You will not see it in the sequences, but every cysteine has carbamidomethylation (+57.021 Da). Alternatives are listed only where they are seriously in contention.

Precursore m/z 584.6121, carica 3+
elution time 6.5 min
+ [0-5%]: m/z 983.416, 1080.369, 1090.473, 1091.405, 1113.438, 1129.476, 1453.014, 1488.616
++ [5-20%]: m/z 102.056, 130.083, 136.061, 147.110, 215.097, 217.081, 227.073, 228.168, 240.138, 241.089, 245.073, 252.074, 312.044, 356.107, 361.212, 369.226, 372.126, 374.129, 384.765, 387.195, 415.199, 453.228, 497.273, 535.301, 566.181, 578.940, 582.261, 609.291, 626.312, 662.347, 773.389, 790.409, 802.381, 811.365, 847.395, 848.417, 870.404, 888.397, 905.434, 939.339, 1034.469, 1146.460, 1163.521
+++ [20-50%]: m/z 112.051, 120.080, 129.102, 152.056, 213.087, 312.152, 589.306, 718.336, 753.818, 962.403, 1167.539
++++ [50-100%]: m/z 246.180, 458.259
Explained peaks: y1 147.110 | y2 246.180 | y3 361.212 | y4 458.259 | y5 589.306 | y6 718.336 | y7 847.395 | y8 962.403 | y9 1090.473 | b2^2 129.102 | b5 662.347 | b6 790.409 | b7 905.434 | b7^2 453.228 | b8 1034.469 | b9 1163.521 | b9^2 582.261 | b12^2 753.818 | y2-H2O 228.168 | y7-H2O^2 415.199 | b4-H2O 497.273 | b6-NH3 773.389 | b6-NH3^2 387.195 | b7-NH3 888.397 | b12-H2O 1488.616 | prec-NH3^3 578.940 | internal PD 213.087 | internal PDV 312.152 | Imm-E 102.056 | Imm-F 120.080
Putative peptide: KKEEFQDEEMPDVK
Chance of being right: 99%
PTMs: none
Molecular formula: C75H118N18O28S
Theoretical neutral mass: 1750.8084 Da
Precursor mass error: +3.5 ppm
Backbone bonds with an ion: 10 of 13
Observed mass: 1750.814 Da

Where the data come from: Source organism: Arabidopsis thaliana. Cleaved with trypsin. The spectra were recorded on TripleTOF 5600.